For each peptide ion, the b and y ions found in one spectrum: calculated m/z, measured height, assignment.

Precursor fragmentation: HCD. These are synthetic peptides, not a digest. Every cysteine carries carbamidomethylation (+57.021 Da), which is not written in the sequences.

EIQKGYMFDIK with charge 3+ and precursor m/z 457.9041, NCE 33
147.113 54 y1
243.134 3 b2
260.197 100 y2
261.650 2 y4^2
327.170 1 y5^2
375.224 27 y3
522.292 57 y4
621.831 1 y10^2
653.333 34 y5
719.372 2 b6
816.396 4 y6
873.417 14 y7
1001.512 2 y8

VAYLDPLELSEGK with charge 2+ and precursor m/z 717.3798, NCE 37
147.113 3 y1
171.113 41 b2
204.134 25 y2
333.177 11 y3
334.176 35 b3
420.209 48 y4
436.740 9 y8^2
447.260 2 b4
533.293 35 y5
562.287 2 b5
662.336 28 y6
775.420 12 y7
872.472 100 y8
987.499 35 y9
1100.583 15 y10
1101.583 3 b10
1263.647 6 y11
1334.684 2 y12

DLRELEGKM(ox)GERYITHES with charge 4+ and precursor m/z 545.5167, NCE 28
106.050 9 y1
229.118 2 b2
235.092 3 y2
378.698 2 b6^2
453.227 1 y7^2
475.226 19 y12^3
477.573 2 b12^3
514.262 6 b4
517.749 8 y8^2
546.259 100 y9^2
555.935 5 y14^3
573.285 2 b10^2
603.305 5 b15^3
619.777 8 y10^2
627.346 6 b5
648.991 18 b16^3
692.006 2 b17^3
712.335 6 y12^2
715.856 2 b12^2
756.389 15 b6
904.454 5 b15^2
905.448 2 y7

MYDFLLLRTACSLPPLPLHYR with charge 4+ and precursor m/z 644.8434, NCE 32
175.119 2 y1
238.124 2 y3^2
295.111 11 b2
343.193 17 y5^2
399.735 2 y6^2
410.138 14 b3
448.261 6 y7^2
475.241 5 y3
496.787 100 y8^2
557.206 2 b4
588.325 4 y4
612.826 2 b10^2
670.291 2 b5
685.378 54 y5
736.357 2 b12^2
783.375 2 b6
798.462 5 y6
895.515 38 y7
897.496 8 y15^2
954.038 3 y16^2
992.568 49 y8
1052.560 2 b8
1224.645 2 b10

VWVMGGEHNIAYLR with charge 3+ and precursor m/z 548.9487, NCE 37
175.119 62 y1
286.155 100 b2
288.203 15 y2
385.223 5 b3
443.748 55 y7^2
451.266 26 y3
522.303 72 y4
536.780 12 y9^2
565.291 61 y10^2
630.811 89 y11^2
635.388 49 y5
680.346 31 y12^2
749.430 98 y6
886.489 57 y7
1072.553 14 y9
1129.575 63 y10
1260.615 26 y11

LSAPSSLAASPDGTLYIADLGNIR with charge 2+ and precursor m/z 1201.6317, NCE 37
175.119 15 y1
201.123 8 b2
272.160 9 b3
288.203 5 y2
369.213 1 b4
402.246 5 y3
456.245 20 b5
459.267 15 y4
543.277 6 b6
572.352 100 y5
656.361 2 b7
687.378 10 y6
727.398 2 b8
758.416 16 y7
798.436 1 b9
871.500 11 y8
1017.529 1 y20^2
1034.563 11 y9
1147.647 6 y10
1248.695 3 y11
1305.716 33 y12
1420.743 3 y13
1517.796 32 y14
1604.828 15 y15
1675.865 10 y16
1746.902 10 y17
1859.986 1 y18
1947.018 1 y19

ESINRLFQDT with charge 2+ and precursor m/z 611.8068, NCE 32
120.066 60 y1
217.082 96 b2
235.092 56 y2
363.151 16 y3
600.310 50 b5
713.394 56 b6
779.405 20 y6
860.462 100 b7
893.448 71 y7
988.521 83 b8
1006.532 45 y8
1093.564 13 y9
1103.548 28 b9

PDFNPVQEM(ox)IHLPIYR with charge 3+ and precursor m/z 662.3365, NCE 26
175.119 7 y1
213.087 43 b2
338.182 2 y2
360.155 21 b3
399.735 4 y6^2
456.277 1 y7^2
474.198 32 b4
529.794 3 y8^2
548.319 36 y4
571.251 2 b5
594.316 6 y9^2
658.345 16 y10^2
661.403 11 y5
670.320 4 b6
707.879 7 y11^2
719.345 6 b12^2
756.406 100 y12^2
798.462 11 y6
813.427 24 y13^2
824.414 1 b14^2
886.961 25 y14^2
911.546 2 y7
927.421 2 b8
944.475 15 y15^2
1058.582 2 y8
1074.456 1 b9
1315.683 2 y10

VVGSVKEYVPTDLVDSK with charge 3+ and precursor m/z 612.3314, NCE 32
147.113 9 y1
199.144 31 b2
234.145 40 y2
256.166 2 b3
343.198 5 b4
349.172 17 y3
437.729 59 y8^2
442.266 4 b5
448.240 14 y4
561.324 13 y5
570.361 3 b6
676.351 23 y6
697.364 5 y12^2
699.404 16 b7
777.399 25 y7
790.414 2 y14^2
818.925 21 y15^2
862.467 55 b8
868.459 6 y16^2
874.452 100 y8
961.535 16 b9
973.520 7 y9
1136.583 8 y10
1265.626 6 y11

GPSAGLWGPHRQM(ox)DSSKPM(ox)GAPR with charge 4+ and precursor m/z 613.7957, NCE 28
155.081 20 b2
242.114 19 b3
258.143 4 y7^3
313.151 10 b4
322.663 14 y6^2
400.230 6 y4
473.742 12 y9^2
483.256 14 b6
498.238 10 y13^3
576.275 38 y15^3
595.282 90 y16^3
635.972 23 b18^3
644.318 9 y6
657.309 97 y17^3
695.004 25 y18^3
714.011 100 y19^3
726.357 9 b8
737.690 41 y20^3
766.700 75 y21^3

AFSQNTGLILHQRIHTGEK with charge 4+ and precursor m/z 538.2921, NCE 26
147.113 5 y1
219.113 36 b2
306.145 4 b3
369.200 1 y9^3
434.225 3 y4
444.590 4 y11^3
484.767 6 y8^2
501.291 4 y13^3
534.974 12 y14^3
553.297 19 y9^2
571.283 1 y5
572.981 17 b15^3
572.988 17 y15^3
609.839 21 y10^2
615.674 11 y16^3
644.685 100 y17^3
666.381 21 y11^2
693.708 6 y18^3
722.923 9 y12^2
751.434 44 y13^2
801.957 25 y14^2
858.968 75 b15^2
858.979 75 y15^2

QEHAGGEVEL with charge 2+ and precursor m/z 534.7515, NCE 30
132.102 71 y1
261.145 10 y2
355.149 24 b7^2
395.167 13 b3
404.683 11 b8^2
469.204 8 b9^2
580.247 10 b6
709.290 100 b7
808.358 80 b8
937.401 45 b9

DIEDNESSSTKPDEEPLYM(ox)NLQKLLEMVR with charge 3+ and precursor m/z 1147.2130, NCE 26
175.119 42 y1
229.118 34 b2
274.187 9 y2
405.228 34 y3
534.270 20 y4
587.231 17 b5
647.354 33 y5
695.881 20 y11^2
716.273 44 b6
760.439 30 y6
777.413 30 y12^2
803.305 14 b7
882.481 58 y14^2
947.002 16 y15^2
1011.524 32 y16^2
1016.592 41 y8
1117.563 100 y18^2
1181.611 20 y19^2
1275.651 20 y21^2
1319.167 20 y22^2
1676.677 18 b15

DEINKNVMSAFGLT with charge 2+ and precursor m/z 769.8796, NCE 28
120.066 28 y1
233.150 72 y2
245.077 86 b2
290.171 21 y3
358.161 33 b3
407.209 7 b7^2
437.239 55 y4
472.204 15 b4
472.729 13 b8^2
508.277 12 y5
516.245 52 b9^2
551.763 54 b10^2
595.309 20 y6
600.299 14 b5
625.298 46 b11^2
647.845 4 y12^2
653.808 91 b12^2
710.350 9 b13^2
714.342 19 b6
726.349 14 y7
813.410 75 b7
939.460 3 y9
944.451 63 b8
1031.483 32 b9
1102.520 100 b10
1181.598 16 y11
1249.588 25 b11
1294.682 4 y12
1306.610 92 b12